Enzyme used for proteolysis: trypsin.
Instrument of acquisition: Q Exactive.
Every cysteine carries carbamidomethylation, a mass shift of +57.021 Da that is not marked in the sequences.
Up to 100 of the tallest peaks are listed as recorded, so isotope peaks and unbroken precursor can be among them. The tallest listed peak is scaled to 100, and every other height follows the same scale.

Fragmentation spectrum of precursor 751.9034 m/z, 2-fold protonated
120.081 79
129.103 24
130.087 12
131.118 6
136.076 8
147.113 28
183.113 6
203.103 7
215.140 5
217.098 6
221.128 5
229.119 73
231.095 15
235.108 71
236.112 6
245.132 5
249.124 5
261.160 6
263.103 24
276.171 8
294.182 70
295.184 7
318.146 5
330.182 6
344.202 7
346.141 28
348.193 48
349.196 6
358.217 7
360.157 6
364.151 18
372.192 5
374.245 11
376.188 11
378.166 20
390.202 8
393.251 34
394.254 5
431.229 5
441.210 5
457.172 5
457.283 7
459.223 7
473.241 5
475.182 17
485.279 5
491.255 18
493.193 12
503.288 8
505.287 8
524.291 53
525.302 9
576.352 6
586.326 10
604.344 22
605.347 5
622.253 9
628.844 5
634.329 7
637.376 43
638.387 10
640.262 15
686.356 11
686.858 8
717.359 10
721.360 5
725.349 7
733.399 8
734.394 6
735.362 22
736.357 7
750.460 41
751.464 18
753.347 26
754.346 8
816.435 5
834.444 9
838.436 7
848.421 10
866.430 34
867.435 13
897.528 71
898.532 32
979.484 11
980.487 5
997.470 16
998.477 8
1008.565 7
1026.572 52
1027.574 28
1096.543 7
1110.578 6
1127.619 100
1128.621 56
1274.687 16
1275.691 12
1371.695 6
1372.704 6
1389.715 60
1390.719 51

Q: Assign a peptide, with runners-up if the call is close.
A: IDFTEFLLMVFK (confidence 99%)

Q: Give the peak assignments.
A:
120.081: imm(F)
129.103: y1-H2O
130.087: y1-NH3
147.113: y1
221.128: int. FT-CO
229.119: b2
235.108: int. DF-CO
236.112: int. DF-CO+i
245.132: int. LM
249.124: int. FT
261.160: int. FL
263.103: int. DF
276.171: y2-H2O
294.182: y2
295.184: y2+i
344.202: int. LMV
346.141: int. DFT-H2O
348.193: a3
349.196: a3+i
358.217: int. LLM
360.157: int. FTE-H2O
364.151: int. DFT
372.192: int. EFL-H2O
374.245: int. FLL
376.188: b3
378.166: int. FTE
390.202: int. EFL
393.251: y3
394.254: y3+i
457.283: int. LLMV
459.223: b4-H2O
491.255: int. TEFL
493.193: int. DFTE
503.288: int. EFLL
505.287: int. FLLM
524.291: y4
628.844: y10-H2O^2
637.376: y5
686.356: y11-H2O^2
686.858: y11-H2O^2+i
838.436: a7
848.421: b7-H2O
866.430: b7
867.435: b7+i
897.528: y7
898.532: y7+i
1008.565: y8-H2O
1026.572: y8
1027.574: y8+i
1127.619: y9
1128.621: y9+i
1274.687: y10
1275.691: y10+i
1371.695: y11-H2O
1372.704: y11-H2O+i
1389.715: y11
1390.719: y11+i